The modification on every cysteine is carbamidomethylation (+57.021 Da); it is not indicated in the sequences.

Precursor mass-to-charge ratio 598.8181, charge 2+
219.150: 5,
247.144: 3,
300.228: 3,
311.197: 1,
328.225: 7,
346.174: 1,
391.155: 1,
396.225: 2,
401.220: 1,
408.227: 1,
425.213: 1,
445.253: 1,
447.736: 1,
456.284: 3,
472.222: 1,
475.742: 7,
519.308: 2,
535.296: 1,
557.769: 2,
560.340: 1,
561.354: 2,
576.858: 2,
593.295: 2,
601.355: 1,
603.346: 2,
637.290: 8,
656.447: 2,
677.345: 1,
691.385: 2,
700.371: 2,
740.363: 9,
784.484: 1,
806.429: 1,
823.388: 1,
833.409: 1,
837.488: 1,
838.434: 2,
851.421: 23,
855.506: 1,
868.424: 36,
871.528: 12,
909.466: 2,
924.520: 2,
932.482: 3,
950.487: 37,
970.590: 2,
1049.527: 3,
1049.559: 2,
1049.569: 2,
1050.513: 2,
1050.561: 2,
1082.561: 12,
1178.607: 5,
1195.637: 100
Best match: FVVK(hib)MTEEK
P(correct): 90%
Share of listed intensity explained: 28% | Bond coverage: 6 of 8 | Source protein: DNA topoisomerase 2-beta (Top2b, Q64511) | Protein positions: 977-985 | Neutral mass: 1195.622 Da | Order taken from the database: T6-E8
What each peak is: {"a2+": 219.15, "b2+": 247.14, "y7++": 475.74, "b4+": 560.34, "y5+": 637.29, "b5+": 691.39, "y6-H2O+": 833.41, "y6+": 851.42, "y7-H2O+": 932.48, "y7+": 950.49, "y8+": 1049.56, "b8+": 1050.51}

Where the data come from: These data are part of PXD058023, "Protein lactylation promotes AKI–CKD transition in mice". Sample: Mus musculus. enzyme=trypsin. Instrument for these spectra: timsTOF Pro. Fragment m/z values are singly charged equivalents where a charge could be assigned, and as recorded otherwise.